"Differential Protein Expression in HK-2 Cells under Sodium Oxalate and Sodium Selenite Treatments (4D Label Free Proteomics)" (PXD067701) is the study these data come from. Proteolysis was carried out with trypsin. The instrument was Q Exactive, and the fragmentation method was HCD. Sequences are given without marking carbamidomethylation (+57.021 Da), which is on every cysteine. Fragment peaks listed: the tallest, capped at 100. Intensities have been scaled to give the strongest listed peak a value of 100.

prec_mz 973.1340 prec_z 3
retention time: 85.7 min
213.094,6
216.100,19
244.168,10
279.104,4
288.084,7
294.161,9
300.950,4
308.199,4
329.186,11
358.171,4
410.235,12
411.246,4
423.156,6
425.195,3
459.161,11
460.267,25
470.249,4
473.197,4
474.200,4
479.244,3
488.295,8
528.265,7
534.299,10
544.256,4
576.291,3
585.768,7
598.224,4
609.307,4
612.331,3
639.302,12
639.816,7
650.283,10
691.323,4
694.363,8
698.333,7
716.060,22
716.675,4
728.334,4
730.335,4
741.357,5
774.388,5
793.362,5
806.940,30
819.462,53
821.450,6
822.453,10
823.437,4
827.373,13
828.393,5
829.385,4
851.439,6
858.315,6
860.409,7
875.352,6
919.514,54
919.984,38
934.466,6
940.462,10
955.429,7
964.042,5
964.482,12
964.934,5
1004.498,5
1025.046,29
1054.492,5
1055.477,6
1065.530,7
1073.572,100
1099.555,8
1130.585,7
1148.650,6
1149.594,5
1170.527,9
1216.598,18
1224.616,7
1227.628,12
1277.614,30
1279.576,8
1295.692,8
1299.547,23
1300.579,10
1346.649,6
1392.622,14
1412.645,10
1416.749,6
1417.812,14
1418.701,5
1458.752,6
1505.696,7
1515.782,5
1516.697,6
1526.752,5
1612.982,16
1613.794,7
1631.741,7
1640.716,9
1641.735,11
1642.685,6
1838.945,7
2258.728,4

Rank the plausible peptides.
VGHMSSVELDDELLDPDMDPPHPFPK
Reliability: firm, 99%
Other candidates: nothing close

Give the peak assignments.
ion	m/z
y2	244.17
y4	488.30
y7	819.46
y7 2+	410.24
y8	934.47
y9	1065.53
y11	1277.61
y11 2+	639.30
y12	1392.62
y13	1505.70
b3	294.16
b4	425.20
b7	698.33
b8	827.37
b9	940.46
b10	1055.48
b11	1170.53
b11 2+	585.77
b12	1299.55
b12 2+	650.28
b13	1412.65
b15	1640.72
b16-H2O 2+	860.41
internal-DPDM	459.16
internal-PHPF	479.24

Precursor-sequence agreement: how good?
m/z calculated: 973.1176. Resulting error: +16.8 ppm.

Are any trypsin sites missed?
Zero missed sites.